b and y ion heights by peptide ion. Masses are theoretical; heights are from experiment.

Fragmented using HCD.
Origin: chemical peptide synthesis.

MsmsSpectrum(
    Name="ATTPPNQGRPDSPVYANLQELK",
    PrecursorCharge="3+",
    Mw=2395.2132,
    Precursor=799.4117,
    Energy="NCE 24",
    mzs=[173.092, 587.827, 710.347, 815.462, 843.944, 964.995, 978.525, 1013.521, 1062.048, 1112.572, 1261.679],
    intensities=[10, 5, 5, 5, 10, 10, 10, 48, 100, 19, 5],
    label=["b2", "y10++", "b7", "y7", "y15++", "y17++", "y8", "y18++", "y19++", "y20++", "y11"]
)

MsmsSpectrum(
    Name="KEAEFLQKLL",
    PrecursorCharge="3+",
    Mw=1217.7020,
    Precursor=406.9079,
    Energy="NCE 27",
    mzs=[132.102, 245.186, 258.145, 307.715, 329.182, 373.281, 458.225, 501.340, 605.293, 614.424, 718.377, 846.436],
    intensities=[44, 11, 13, 8, 6, 24, 52, 37, 100, 15, 9, 12],
    label=["y1", "y2", "b2", "y5++", "b3", "y3", "b4", "y4", "b5", "y5", "b6", "b7"]
)

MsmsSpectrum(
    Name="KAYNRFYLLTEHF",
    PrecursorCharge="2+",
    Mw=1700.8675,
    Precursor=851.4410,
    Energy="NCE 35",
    mzs=[166.086, 200.139, 303.145, 363.203, 432.188, 472.243, 528.785, 533.235, 585.327, 633.347, 635.851, 646.320, 700.372, 751.875, 759.404, 768.902, 780.415, 787.394, 922.467, 943.478, 1056.562, 1169.647, 1270.694, 1399.737],
    intensities=[3, 2, 100, 2, 8, 6, 12, 11, 8, 8, 4, 5, 5, 1, 3, 8, 4, 2, 1, 8, 14, 12, 5, 18],
    label=["y1", "b2", "y2", "b3", "y3", "b7++", "b8++", "y4", "b9++", "b5", "b10++", "y5", "b11++", "y11++", "y6", "b12++", "b6", "y12++", "y7", "b7", "b8", "b9", "b10", "b11"]
)

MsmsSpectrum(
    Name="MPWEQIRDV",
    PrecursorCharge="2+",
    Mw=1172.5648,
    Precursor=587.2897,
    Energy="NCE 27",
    mzs=[118.086, 229.101, 389.214, 415.180, 471.237, 473.243, 502.298, 521.769, 528.750, 544.222, 630.357, 672.281, 759.400, 945.479, 1042.532],
    intensities=[3, 7, 7, 8, 4, 11, 6, 100, 4, 4, 15, 2, 29, 44, 27],
    label=["y1", "b2", "y3", "b3", "b7++", "y7++", "y4", "y8++", "b8++", "b4", "y5", "b5", "y6", "y7", "y8"]
)

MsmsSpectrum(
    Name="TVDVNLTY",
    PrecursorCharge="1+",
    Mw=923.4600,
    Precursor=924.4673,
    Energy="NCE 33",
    mzs=[182.081, 201.123, 283.129, 316.150, 396.213, 415.219, 529.262, 642.346, 743.393],
    intensities=[3, 29, 19, 100, 2, 18, 15, 21, 3],
    label=["y1", "b2", "y2", "b3", "y3", "b4", "b5", "b6", "b7"]
)

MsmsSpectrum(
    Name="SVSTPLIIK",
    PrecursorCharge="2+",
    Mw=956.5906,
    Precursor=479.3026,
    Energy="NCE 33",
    mzs=[147.113, 187.108, 260.197, 274.140, 292.213, 373.281, 583.418, 684.465, 771.497],
    intensities=[16, 60, 24, 4, 8, 20, 68, 12, 100],
    label=["y1", "b2", "y2", "b3", "y5++", "y3", "y5", "y6", "y7"]
)

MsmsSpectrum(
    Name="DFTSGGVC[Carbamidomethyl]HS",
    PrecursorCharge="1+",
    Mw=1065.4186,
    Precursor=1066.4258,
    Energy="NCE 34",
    mzs=[243.109, 263.103, 364.150, 403.139, 502.208, 559.229, 565.225, 616.251, 664.294, 703.283, 804.331, 824.324, 951.399, 961.383],
    intensities=[89, 13, 10, 100, 12, 18, 29, 41, 14, 31, 13, 7, 10, 22],
    label=["y2", "b2", "b3", "y3", "y4", "y5", "b6", "y6", "b7", "y7", "y8", "b8", "y9", "b9"]
)

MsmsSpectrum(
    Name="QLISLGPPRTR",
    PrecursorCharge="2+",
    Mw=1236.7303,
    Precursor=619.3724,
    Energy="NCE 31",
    mzs=[175.119, 242.150, 342.201, 355.234, 398.743, 442.266, 498.801, 555.350, 626.373, 683.395, 796.479, 883.511, 996.595, 1063.626],
    intensities=[100, 93, 40, 23, 16, 47, 55, 88, 70, 86, 14, 84, 49, 13],
    label=["y1", "b2", "y6++", "b3", "y7++", "b4", "y9++", "b5", "y5", "y6", "y7", "y8", "y9", "b10"]
)

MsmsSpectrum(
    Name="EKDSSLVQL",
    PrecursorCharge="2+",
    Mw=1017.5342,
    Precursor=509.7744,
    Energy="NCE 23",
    mzs=[132.102, 258.145, 260.160, 330.664, 359.229, 373.172, 380.198, 444.227, 460.204, 472.313, 547.236, 559.345, 660.320, 759.388, 761.404, 887.447],
    intensities=[50, 2, 88, 3, 17, 3, 17, 35, 3, 3, 5, 2, 49, 100, 2, 48],
    label=["y1", "b2", "y2", "b6++", "y3", "b3", "b7++", "b8++", "b4", "y4", "b5", "y5", "b6", "b7", "y7", "b8"]
)

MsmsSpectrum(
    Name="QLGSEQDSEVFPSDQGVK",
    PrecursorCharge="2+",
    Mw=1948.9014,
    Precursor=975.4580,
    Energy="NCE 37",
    mzs=[147.113, 242.150, 246.181, 299.171, 303.203, 386.203, 431.261, 515.246, 546.288, 633.320, 643.305, 730.373, 877.441, 976.510, 1105.552, 1192.584, 1307.611, 1435.670, 1708.766],
    intensities=[10, 8, 4, 6, 13, 2, 23, 3, 10, 9, 2, 100, 39, 11, 3, 7, 4, 1, 2],
    label=["y1", "b2", "y2", "b3", "y3", "b4", "y4", "b5", "y5", "y6", "b6", "y7", "y8", "y9", "y10", "y11", "y12", "y13", "y16"]
)